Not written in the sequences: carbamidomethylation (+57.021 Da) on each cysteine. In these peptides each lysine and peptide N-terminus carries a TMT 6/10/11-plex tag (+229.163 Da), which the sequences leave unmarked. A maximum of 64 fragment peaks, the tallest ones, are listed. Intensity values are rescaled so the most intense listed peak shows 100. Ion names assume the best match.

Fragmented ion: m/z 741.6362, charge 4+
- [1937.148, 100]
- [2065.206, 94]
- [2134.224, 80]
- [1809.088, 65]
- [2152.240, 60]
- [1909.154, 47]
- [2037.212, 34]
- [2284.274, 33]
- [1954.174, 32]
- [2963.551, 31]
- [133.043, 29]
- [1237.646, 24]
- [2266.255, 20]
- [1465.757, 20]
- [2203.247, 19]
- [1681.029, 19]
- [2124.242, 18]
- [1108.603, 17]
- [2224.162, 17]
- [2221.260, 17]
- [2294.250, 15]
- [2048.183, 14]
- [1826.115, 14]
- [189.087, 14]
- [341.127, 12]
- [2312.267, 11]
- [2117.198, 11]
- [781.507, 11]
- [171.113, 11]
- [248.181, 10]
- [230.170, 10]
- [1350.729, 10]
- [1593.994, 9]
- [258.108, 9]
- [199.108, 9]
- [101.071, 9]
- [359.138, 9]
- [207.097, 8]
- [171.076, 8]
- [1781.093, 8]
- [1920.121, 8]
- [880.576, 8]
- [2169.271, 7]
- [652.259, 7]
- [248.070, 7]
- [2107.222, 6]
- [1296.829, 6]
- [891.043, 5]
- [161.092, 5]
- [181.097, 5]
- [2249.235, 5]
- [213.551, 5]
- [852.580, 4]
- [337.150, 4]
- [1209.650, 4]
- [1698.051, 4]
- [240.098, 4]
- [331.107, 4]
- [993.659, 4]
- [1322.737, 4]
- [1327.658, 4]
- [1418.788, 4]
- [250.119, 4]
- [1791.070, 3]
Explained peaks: 101.071 -> immonium Q | 133.043 -> immonium C(cam) | 171.113 -> PT-CO internal | 181.097 -> PT-H2O internal | 189.087 -> y2-H2O | 199.108 -> PT internal | 207.097 -> y2 | 230.170 -> tag ion | 248.070 -> SC internal | 341.127 -> CPT-H2O internal | 359.138 -> CPT internal | 652.259 -> y6 | 781.507 -> b3 | 852.580 -> a4 | 880.576 -> b4 | 993.659 -> b5 | 1296.829 -> b7 | 1593.994 -> b10 | 1681.029 -> b11 | 1781.093 -> a12 | 1791.070 -> b12-H2O | 1809.088 -> b12 | 1909.154 -> a13 | 1920.121 -> b13-NH3 | 1937.148 -> b13 | 2037.212 -> a14 | 2048.183 -> b14-NH3 | 2065.206 -> b14 | 2124.242 -> a15 | 2134.224 -> b15-H2O | 2152.240 -> b15 | 2284.274 -> a16 | 2294.250 -> b16-H2O | 2312.267 -> b16
Best hit: KGHVLFRPTVSQQQSCPTCSTS, probability 99%
PTMs: only the fixed ones
Elemental formula: C120[13C]8H209N35[15N]2O39S2
Calculated mass: 2962.5159 Da
Matched intensity: 70%
Cleavages seen: 12 of 21
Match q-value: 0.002
From protein: Inter-alpha-trypsin inhibitor heavy chain H1 (ITIH1, P19827)
Species: Homo sapiens
Peptide ends: one end was not made by the enzyme
Stretches of unproven order: K1-H3, F6-R7, P8-V10, P17-S20, T21-S22

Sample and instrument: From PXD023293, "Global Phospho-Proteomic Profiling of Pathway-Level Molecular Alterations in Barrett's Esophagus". The analysed material came from Homo sapiens. Proteolysis: trypsin. For these measurements the instrument was Q Exactive HF-X. Note that fragments of known charge are reported as if singly charged.